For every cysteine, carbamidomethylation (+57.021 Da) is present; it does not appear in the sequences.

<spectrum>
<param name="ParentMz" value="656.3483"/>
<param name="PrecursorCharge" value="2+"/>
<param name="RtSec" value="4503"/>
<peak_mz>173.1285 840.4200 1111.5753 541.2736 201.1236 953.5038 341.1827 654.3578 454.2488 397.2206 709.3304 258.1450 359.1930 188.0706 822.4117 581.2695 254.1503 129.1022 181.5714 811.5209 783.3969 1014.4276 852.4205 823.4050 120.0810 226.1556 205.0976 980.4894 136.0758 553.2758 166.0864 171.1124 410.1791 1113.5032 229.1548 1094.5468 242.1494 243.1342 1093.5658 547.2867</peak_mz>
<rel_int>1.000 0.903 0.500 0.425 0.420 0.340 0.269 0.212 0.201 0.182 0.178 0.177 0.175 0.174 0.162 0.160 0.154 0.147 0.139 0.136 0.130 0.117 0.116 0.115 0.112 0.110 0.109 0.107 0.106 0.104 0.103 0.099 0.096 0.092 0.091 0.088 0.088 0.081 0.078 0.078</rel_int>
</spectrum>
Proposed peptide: SLGTLGEISGHQL
Estimated probability: 99%
Also possible: none found
Modifications: none | Elemental formula: C56H94N16O20 | Precursor mass error: -0.7 ppm | Intensity explained: 68% | Backbone bonds with an ion: 8 of 12 | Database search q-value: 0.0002 | Protein: Phytanoyl-CoA hydroxylase-interacting protein (PHYHIP, Q92561) | Taxon: Homo sapiens | Measured neutral mass: 1310.682 Da | Order taken from the database: S1-L2, S9-G10, H11-L13
Peak assignments: 171.11: internal LG | 173.13: a2 | 201.12: b2 | 242.15: y2-H2O | 243.13: y2-NH3 | 258.15: b3 | 341.18: b4-H2O | 359.19: b4 | 397.22: y3 | 410.18: internal SGHQ | 541.27: y5 | 547.29: y11-H2O++ | 654.36: y6 | 783.40: y7 | 822.41: y8-H2O | 840.42: y8 | 953.50: y9 | 1093.57: y11-H2O | 1094.55: y11-NH3 | 1111.58: y11

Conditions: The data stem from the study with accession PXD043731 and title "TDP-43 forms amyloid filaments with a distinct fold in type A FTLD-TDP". Organism of origin: Homo sapiens. Digest: chymotrypsin. Note that the data were acquired on Orbitrap Eclipse with HCD fragmentation.